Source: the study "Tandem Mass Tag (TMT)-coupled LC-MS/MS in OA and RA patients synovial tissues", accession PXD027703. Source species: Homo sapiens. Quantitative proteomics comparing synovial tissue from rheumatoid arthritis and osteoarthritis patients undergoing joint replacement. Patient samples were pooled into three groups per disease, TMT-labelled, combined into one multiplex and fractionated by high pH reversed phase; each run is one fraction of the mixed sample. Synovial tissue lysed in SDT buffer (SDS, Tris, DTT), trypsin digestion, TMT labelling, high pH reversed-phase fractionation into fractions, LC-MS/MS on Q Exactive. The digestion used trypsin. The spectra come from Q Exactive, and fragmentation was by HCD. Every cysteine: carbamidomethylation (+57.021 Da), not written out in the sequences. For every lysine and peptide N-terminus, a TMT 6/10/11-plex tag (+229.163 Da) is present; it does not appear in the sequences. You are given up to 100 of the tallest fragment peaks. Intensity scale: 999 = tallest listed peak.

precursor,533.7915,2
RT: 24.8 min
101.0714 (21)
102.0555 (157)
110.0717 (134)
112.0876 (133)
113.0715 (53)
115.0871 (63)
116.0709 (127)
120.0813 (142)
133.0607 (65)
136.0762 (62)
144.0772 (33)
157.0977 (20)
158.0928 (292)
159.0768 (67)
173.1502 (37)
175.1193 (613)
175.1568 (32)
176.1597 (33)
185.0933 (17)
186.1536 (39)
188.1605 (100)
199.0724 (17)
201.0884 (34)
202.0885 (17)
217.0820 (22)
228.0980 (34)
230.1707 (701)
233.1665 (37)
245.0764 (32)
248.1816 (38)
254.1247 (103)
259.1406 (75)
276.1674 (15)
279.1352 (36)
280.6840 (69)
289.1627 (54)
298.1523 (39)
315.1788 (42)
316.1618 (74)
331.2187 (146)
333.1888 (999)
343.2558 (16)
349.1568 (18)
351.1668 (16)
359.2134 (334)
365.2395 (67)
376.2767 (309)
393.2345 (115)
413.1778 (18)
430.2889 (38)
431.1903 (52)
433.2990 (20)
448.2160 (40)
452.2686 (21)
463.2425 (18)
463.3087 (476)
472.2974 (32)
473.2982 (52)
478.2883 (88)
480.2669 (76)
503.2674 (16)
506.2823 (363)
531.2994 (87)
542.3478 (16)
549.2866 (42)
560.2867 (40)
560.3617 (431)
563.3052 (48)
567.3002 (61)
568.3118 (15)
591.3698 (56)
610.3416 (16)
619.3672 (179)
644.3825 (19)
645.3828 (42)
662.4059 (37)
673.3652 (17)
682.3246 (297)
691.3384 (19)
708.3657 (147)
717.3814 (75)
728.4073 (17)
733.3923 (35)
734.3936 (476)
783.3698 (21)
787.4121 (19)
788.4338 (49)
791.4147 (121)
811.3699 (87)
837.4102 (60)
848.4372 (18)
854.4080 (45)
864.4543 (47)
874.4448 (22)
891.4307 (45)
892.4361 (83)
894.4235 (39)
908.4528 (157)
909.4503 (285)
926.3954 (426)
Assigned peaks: imm(E) 102.0555, imm(R-NH3) 112.0876, imm(F) 120.0813, y(1)-NH3 158.0928, int(GT) 159.0768, y(1) 175.1193, whole tag 230.1707, y(2)-NH3 259.1406, y(2) 276.1674, y(3)-H2O 315.1788, y(3)-NH3 316.1618, a(1) 331.2187, y(3) 333.1888, b(1) 359.2134, y(4)-NH3 431.1903, y(4) 448.2160, a(2) 478.2883, b(2) 506.2823, a(3) 591.3698, b(3) 619.3672, y(6)-NH3 691.3384, y(6) 708.3657, b(4) 734.3936, b(5) 791.4147, b(6)-H2O 874.4448
Best match: EFLDGTR 99%
Chemical formula: C44[13C]4H76N11[15N]O15
Calculated monoisotopic mass: 1065.5658 Da
Matched intensity: 50%
Protein match: Protein PML (PML, P29590)
Residues: 176-182
Measured neutral mass: 1065.568 Da